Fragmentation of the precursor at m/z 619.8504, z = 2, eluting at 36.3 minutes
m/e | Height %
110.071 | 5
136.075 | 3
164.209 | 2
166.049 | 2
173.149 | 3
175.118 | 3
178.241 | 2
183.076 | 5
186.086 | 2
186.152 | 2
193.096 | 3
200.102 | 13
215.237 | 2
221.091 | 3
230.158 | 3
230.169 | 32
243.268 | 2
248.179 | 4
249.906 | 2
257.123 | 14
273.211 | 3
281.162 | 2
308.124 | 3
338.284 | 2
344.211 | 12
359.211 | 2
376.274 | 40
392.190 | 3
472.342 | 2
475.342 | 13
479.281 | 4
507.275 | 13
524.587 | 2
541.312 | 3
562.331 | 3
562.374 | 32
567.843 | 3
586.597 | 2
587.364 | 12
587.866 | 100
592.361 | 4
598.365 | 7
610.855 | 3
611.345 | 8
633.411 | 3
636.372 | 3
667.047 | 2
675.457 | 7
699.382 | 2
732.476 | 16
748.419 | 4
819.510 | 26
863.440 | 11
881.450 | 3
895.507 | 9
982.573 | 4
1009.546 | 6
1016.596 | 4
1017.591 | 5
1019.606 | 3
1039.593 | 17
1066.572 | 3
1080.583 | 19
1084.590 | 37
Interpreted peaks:
376.274 → y1
562.374 → y3
230.169 → cleaved tag
819.510 → y6
1039.593 → y8
732.476 → y5
257.123 → b3
475.342 → y2
200.102 → b2
675.457 → y4
183.076 → b2-NH3
982.573 → y7
308.124 → internal-GYS
136.075 → imm Y
Likeliest peptide: AQGYSGLSVK[TMT6plex]
Probability correct: 0.99
Runners-up: none found
Mods: a TMT 6/10/11-plex tag on K10
Molecular formula: C52[13C]4H92N13[15N]O17
Share of listed intensity explained: 39%
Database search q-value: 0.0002
Protein match: Thrombospondin 1 (THBS1, A0ABI7YQD1)
Organism: Felis catus

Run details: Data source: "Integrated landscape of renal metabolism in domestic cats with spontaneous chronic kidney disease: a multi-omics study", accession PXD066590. Sample species: Felis catus. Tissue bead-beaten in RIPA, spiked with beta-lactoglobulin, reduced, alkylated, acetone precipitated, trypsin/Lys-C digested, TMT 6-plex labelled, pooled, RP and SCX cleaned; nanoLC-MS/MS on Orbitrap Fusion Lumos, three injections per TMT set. Conditions of this sample: material: kidney cortex. enzyme=trypsin. The spectra were recorded on Orbitrap Fusion Lumos.